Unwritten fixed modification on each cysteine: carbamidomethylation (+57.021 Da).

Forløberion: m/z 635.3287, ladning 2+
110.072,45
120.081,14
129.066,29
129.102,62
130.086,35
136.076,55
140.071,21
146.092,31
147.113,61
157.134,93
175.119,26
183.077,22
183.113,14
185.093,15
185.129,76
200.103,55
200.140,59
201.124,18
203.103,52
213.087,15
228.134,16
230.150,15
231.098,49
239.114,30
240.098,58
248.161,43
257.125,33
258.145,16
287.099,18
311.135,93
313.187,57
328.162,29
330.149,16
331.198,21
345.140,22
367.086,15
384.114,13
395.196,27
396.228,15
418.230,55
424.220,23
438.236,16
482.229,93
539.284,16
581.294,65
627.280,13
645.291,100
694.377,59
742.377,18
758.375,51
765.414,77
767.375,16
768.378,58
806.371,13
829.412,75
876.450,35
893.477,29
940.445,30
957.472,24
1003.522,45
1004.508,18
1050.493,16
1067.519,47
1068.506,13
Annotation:
- 645.291: y5
- 157.134: a2
- 482.229: y4
- 765.414: y7-CH4SO
- 185.129: b2
- 829.412: y7
- 581.294: y5-CH4SO
- 129.102: y1-H2O
- 147.113: y1
- 694.377: y6-CH4SO
- 313.187: b3
- 136.076: immonium Y
- 418.230: y4-CH4SO
- 758.375: y6
- 1067.519: y9-H2O
- 248.161: y2
- 130.086: y1-NH3
- 940.445: y8-NH3
- 893.477: y8-CH4SO
- 328.162: int. AQQ
- 395.196: y3
- 957.472: y8
- 424.220: b4-NH3
- 331.198: y3-CH4SO
- 230.150: y2-H2O
- 627.280: y5-H2O
- 1068.506: y9-NH3
Best hit: LAQQALYSM[+15.9949]TK
Reliability: 99%
Alternatives: -
Mods: oxidation on M9
Calculated monoisotopic mass: 1268.6435 Da
Intensity explained: 55%
Species: Spodoptera frugiperda
Observed mass: 1268.643 Da

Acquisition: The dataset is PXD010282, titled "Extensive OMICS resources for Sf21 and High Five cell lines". The study's record names Spodoptera frugiperda and Trichoplusia ni. Experimental condition: strain: Sf21; material: cells; extract: tryptic peptides, high pH reversed-phase prefractionated; method: MaxQuant Andromeda peak list, HCD FTMS. Proteins were subjected to digestion with trypsin. The software merged each recognised isotope cluster into one peak at charge 1.